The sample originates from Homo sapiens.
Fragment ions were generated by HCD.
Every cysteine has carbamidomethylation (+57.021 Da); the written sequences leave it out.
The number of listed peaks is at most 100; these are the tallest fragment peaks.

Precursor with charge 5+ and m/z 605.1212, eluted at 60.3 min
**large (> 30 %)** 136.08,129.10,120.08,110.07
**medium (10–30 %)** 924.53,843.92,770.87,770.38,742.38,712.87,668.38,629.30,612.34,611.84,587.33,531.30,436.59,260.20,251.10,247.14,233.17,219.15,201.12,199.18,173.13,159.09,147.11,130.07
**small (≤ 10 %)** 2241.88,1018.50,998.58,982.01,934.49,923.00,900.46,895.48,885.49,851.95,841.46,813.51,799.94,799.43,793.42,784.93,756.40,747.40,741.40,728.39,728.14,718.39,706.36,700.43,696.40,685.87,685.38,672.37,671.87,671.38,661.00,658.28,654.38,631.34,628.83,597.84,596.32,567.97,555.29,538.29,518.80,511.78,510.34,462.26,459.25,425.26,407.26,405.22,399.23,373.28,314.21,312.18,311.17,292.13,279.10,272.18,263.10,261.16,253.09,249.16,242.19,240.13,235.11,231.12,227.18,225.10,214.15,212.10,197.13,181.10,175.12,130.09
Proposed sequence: LSHSDRKVWLLFDYAEHDLWHIIK - very strong
PTMs: none
Elemental formula: C143H209N37O36
Theoretical neutral mass: 3020.5661 Da
Matched intensity: 61%
Bonds covered: 15 of 23
Protein match: Cyclin-dependent kinase 19 (CDK19, Q9BWU1)
Precursor neutral mass: 3020.570 Da
Peak assignments: 147.11 -> y1+; 260.20 -> y2+; 373.28 -> y3+; 510.34 -> y4+; 924.53 -> y7+; 531.30 -> y8++; 631.34 -> y10++; 712.87 -> y11++; 770.38 -> y12++; 843.92 -> y13++; 900.46 -> y14++; 895.48 -> y21+++; 201.12 -> b2+; 462.26 -> b8++; 555.29 -> b9++; 611.84 -> b10++; 668.38 -> b11++; 799.43 -> b13++; 129.10 -> y1-H2O+; 130.09 -> y1-NH3+; 242.19 -> y2-H2O+; 173.13 -> a2+; 199.18 -> internal LL-CO; 225.10 -> internal SH; 227.18 -> internal LL; 233.17 -> internal LF-CO; 235.11 -> internal YA; 251.10 -> internal DY-CO; 253.09 -> internal HD; 261.16 -> internal LF; 263.10 -> internal FD; 279.10 -> internal DY; 110.07 -> imm(H); 120.08 -> imm(F); 136.08 -> imm(Y); 159.09 -> imm(W); 612.34 -> b10++ 13C